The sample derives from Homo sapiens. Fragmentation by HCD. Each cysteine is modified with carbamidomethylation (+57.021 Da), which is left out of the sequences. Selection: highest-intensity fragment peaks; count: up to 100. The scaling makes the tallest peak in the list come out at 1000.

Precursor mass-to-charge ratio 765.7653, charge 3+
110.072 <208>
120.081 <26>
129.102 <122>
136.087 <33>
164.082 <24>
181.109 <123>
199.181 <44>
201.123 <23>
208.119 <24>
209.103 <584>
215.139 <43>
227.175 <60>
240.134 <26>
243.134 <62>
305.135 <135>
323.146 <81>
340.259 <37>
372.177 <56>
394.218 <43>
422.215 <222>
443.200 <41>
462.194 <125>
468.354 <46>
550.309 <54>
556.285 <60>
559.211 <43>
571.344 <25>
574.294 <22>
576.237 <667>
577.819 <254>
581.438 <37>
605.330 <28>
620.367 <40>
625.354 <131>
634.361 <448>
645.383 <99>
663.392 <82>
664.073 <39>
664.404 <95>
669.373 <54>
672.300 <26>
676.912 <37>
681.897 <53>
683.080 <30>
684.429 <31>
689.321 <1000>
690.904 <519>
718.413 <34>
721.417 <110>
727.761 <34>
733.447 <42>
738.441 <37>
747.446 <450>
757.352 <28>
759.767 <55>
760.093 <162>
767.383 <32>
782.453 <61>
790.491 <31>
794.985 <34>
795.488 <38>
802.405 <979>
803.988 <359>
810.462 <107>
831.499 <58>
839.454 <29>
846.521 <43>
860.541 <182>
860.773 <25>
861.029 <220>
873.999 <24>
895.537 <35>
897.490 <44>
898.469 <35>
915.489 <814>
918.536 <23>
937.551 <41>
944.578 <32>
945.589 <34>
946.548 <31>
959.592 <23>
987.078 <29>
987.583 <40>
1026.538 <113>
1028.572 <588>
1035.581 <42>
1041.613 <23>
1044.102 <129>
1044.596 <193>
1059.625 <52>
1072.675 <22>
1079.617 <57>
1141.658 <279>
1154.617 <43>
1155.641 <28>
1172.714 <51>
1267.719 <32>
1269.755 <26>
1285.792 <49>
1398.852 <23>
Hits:
- HANVKIFSEKLLLLLNRGDD (confidence 0.99)
Formula: C103H171N29O30
Theoretical neutral mass: 2294.2747 Da
Precursor mass error: -0.3 ppm
Explained intensity: 80%
Measured neutral mass: 2294.274 Da
Residues whose order the peaks leave open: R17-D20
Fragment ions:
110.072	immonium H
120.081	immonium F
181.109	a2
199.181	LL-CO internal
209.103	b2
227.175	LL internal
305.135	b3-H2O
323.146	b3
340.259	LLL internal
394.218	a4
422.215	b4
443.200	NRGD internal
462.194	y4
468.354	KLLL internal
550.309	b5
559.211	y5-NH3
576.237	y5
577.819	b10++
625.354	b11-H2O++
634.361	b11++
645.383	b6-H2O
663.392	b6
672.300	y6-NH3
681.897	b12-H2O++
689.321	y6
690.904	b12++
738.441	b13-H2O++
747.446	b13++
759.767	precursor-H2O+++
760.093	precursor-NH3+++
794.985	b14-H2O++
795.488	b14-H2O++ iso1
802.405	y7
803.988	b14++
810.462	b7
897.490	b8
898.469	y8-NH3
915.489	y8
987.078	y17++
987.583	y17++ iso1
1026.538	b9
1028.572	y9
1035.581	y18-NH3++
1044.102	y18++
1044.596	y18++ iso1
1079.617	y19++
1141.658	y10
1267.719	b11
1269.755	y11